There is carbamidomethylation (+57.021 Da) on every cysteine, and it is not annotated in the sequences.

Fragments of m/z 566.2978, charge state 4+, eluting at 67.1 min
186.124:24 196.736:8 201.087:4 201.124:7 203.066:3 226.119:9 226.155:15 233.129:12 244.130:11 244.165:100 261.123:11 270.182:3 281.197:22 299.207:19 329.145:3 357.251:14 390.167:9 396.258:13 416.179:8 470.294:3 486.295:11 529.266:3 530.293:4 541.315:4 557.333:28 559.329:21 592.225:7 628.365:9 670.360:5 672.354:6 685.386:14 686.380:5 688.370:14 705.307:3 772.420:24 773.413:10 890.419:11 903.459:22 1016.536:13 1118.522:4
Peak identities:
244.165: y2+ +PK
357.251: y3+ +I
486.295: y4+ +E
557.333: y5+ +A
628.365: y6+ +A
685.386: y7+ +G
772.420: y8+ +S
903.459: y9+ +M
1016.536: y10+ +L
186.124: b2+ +GK
299.207: b3+ +L
396.258: b4+ +P
559.329: b5+ +Y
688.370: b6+ +E
890.419: b8+ +SD
1118.522: b10+ +ID
226.155: y2-H2O+
281.197: b3-H2O+
541.315: b5-H2O+
670.360: b6-H2O+
201.087: int AE
203.066: int SD
233.129: int PY-CO
244.130: int DK
261.123: int PY
329.145: int GAAE
390.167: int PYE
470.294: int IDKL
592.225: int PYESD
705.307: int PYESDI
Sequence: GKLPYESDIDKLMSGAAEIPK
How sure: almost certain
Close rivals: none
PTMs: none
Formula: C100H164N24O33S
Monoisotopic mass: 2261.1613 Da
Precursor error: +0.3 ppm
Share of listed intensity explained: 88%
Backbone bonds with an ion: 16 of 20
Protein's organism: Sordaria macrospora
Precursor neutral mass: 2261.162 Da
Order not shown by the fragments: G1-K2, S7-D8, I9-D10, P20-K21

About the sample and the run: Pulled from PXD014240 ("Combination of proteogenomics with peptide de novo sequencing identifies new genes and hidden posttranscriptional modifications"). The sample was sourced from Sordaria macrospora. Experimental condition: strain: R19027 (wild type); genotype: wild type; genome: PRJNA391581; material: mycelium; time: 7 days; medium: BMM liquid medium; method: trypsin digestion, pH 8. Cleaved with trypsin.